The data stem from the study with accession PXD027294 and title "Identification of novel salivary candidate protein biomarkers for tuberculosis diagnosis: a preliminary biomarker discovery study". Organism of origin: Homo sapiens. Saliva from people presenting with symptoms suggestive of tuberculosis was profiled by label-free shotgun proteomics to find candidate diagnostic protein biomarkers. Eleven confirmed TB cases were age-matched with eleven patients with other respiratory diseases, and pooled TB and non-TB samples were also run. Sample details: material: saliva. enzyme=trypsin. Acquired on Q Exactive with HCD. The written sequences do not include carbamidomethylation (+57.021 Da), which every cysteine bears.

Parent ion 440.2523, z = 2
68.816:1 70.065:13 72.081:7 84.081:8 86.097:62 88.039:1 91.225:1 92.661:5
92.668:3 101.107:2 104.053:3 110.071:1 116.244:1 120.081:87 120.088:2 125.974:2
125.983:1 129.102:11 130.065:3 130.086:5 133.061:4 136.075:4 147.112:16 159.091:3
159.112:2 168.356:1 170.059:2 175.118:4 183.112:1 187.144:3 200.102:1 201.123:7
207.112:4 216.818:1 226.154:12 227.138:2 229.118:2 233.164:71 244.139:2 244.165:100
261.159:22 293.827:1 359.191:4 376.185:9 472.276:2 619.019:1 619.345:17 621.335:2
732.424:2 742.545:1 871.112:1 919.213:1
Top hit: FIFIDPK
Match confidence: 99%
PTMs: none
Mass error: -0.2 ppm
Share of listed intensity explained: 86%
Bonds covered: 6 of 6
Protein's organism: Homo sapiens
Peaks accounted for:
Imm-P: 70.065
Imm-K-NH3: 84.081
Imm-L/I: 86.097
Imm-D: 88.039
Imm-K: 101.107
Imm-F: 120.081
y1-H2O: 129.102
y1-NH3: 130.086
y1: 147.112
int ID-CO: 201.123
y2-H2O: 226.154
y2-NH3: 227.138
int ID: 229.118
a2: 233.164
y2: 244.165
b2: 261.159
y3: 359.191
int FID: 376.185
y4: 472.276
y5: 619.345
y6: 732.424